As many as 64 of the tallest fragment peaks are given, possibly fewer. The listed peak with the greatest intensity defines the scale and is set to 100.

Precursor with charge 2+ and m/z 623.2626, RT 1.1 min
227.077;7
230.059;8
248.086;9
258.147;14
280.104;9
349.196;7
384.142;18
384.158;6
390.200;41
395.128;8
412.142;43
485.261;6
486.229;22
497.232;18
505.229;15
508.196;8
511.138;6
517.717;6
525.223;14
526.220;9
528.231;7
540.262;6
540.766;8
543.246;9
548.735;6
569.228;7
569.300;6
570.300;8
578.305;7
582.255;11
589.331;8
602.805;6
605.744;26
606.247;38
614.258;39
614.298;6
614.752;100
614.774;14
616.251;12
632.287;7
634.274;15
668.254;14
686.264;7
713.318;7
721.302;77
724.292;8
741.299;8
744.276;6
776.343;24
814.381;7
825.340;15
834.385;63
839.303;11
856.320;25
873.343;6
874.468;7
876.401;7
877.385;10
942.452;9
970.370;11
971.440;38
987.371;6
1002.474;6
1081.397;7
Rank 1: C[+57.0215]NHLSEDNEK
ID confidence: high
Formula: C48H76N16O21S; Error: +1.2 ppm; Matched intensity: 61%; Backbone bonds with an ion: 8 of 9; Order not shown by the fragments: E9-K10
Fragment assignments:
227.077;7 ?
230.059;8 ?
248.086;9 ?
258.147;14 y2-H2O
280.104;9 ?
349.196;7 ?
384.142;18 a3
384.158;6 ?
390.200;41 y3
395.128;8 ?
412.142;43 b3
485.261;6 ?
486.229;22 y8(2+)
497.232;18 a4
505.229;15 y4
508.196;8 b4-NH3
511.138;6 ?
517.717;6 ?
525.223;14 b4
526.220;9 ?
528.231;7 ?
540.262;6 ?
540.766;8 ?
543.246;9 y9(2+)
548.735;6 ?
569.228;7 ?
569.300;6 ?
570.300;8 ?
578.305;7 ?
582.255;11 ?
589.331;8 ?
602.805;6 ?
605.744;26 ?
606.247;38 ?
614.258;39 precursor-H2O(2+)
614.298;6 ?
614.752;100 precursor-NH3(2+)
614.774;14 ?
616.251;12 y5-H2O
632.287;7 ?
634.274;15 y5
668.254;14 ?
686.264;7 ?
713.318;7 ?
721.302;77 y6
724.292;8 ?
741.299;8 b6
744.276;6 ?
776.343;24 ?
814.381;7 ?
825.340;15 ?
834.385;63 y7
839.303;11 b7-NH3
856.320;25 b7
873.343;6 ?
874.468;7 ?
876.401;7 ?
877.385;10 ?
942.452;9 ?
970.370;11 b8
971.440;38 y8
987.371;6 ?
1002.474;6 ?
1081.397;7 b9-H2O

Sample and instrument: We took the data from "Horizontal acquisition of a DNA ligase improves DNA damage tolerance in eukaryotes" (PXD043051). Organism: Adineta vaga. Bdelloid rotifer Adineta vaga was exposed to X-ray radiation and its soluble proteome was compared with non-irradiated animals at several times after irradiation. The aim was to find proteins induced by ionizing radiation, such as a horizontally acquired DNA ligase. The sample: material: whole animal soluble protein extract. Peptides were produced with trypsin as the protease. Acquired on timsTOF Pro.